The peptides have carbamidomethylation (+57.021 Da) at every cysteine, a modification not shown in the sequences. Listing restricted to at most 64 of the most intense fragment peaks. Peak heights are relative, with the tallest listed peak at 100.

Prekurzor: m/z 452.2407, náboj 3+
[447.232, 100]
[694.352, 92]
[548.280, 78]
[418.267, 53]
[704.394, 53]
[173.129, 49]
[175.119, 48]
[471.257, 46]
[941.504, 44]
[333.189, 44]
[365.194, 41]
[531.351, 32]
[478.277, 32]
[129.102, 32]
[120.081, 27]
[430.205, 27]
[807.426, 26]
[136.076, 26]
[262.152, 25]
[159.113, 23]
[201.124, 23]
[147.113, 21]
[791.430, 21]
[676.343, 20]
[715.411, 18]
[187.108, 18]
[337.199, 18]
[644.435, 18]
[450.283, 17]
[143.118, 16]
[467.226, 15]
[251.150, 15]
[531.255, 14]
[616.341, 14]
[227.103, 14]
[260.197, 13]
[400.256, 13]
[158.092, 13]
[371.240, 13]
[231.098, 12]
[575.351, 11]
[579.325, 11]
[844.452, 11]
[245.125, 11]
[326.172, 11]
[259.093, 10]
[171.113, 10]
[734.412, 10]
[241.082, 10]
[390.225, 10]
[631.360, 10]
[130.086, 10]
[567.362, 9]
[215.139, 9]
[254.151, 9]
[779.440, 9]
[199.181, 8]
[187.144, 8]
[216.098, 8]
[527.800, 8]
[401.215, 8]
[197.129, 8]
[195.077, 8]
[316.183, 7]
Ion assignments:
| m/z | ion |
|---|---|
| 175.12 | y(1) +R |
| 262.15 | y(2) +S |
| 333.19 | y(3) +A |
| 447.23 | y(4) +N |
| 548.28 | y(5) +T |
| 365.19 | b(4) |
| 478.28 | b(5) +I |
| 579.33 | b(6) +T |
| 694.35 | b(7) +D |
| 158.09 | y(1)-NH3 |
| 245.13 | y(2)-NH3 |
| 430.21 | y(4)-NH3 |
| 531.26 | y(5)-NH3 |
| 676.34 | b(7)-H2O |
| 337.20 | a(4) |
| 450.28 | a(5) |
| 143.12 | internal GL-CO |
| 171.11 | internal GL |
| 187.14 | internal IT-CO |
| 197.13 | internal IT-H2O |
| 215.14 | internal IT |
| 216.10 | internal TN |
| 251.15 | internal LH |
| 467.23 | internal HITD |
Peptide call: GGLHITDITNASR [99%]
Chemical formula: C56H95N19O20
Monoisotopic mass: 1353.7001 Da
Intensity explained: 47%
Bond coverage: 9 of 12
Observed mass: 1353.700 Da
Order taken from the database: G1-H4

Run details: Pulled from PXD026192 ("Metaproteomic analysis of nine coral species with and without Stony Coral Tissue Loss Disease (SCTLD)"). Digest: trypsin. The data come from Orbitrap Fusion Lumos.